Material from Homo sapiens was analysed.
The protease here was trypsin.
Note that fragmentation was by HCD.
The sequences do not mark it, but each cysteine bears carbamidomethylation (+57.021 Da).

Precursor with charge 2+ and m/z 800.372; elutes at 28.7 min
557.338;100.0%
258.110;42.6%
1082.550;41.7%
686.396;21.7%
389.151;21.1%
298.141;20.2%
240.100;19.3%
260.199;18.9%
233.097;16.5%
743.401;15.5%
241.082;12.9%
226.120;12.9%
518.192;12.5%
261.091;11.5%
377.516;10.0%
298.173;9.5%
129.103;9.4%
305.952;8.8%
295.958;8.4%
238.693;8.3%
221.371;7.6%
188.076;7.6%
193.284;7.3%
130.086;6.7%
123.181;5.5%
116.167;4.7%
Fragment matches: y2 260.199 | y5 557.338 | y7 743.401 | y10 1082.550 | b2 261.091 | b3 389.151 | b4 518.192 | y1-H2O 129.103 | y1-NH3 130.086 | a2 233.097 | PQ internal 226.120 | EQ-H2O internal 240.100 | EQ internal 258.110 | EPA internal 298.141
Peptide matches: {"MEQEPQNGEPAEIK": 0.90}
Elemental formula: C66H106N18O26S; Matched intensity: 76%; Backbone bonds with an ion: 6 of 13; Organism: Homo sapiens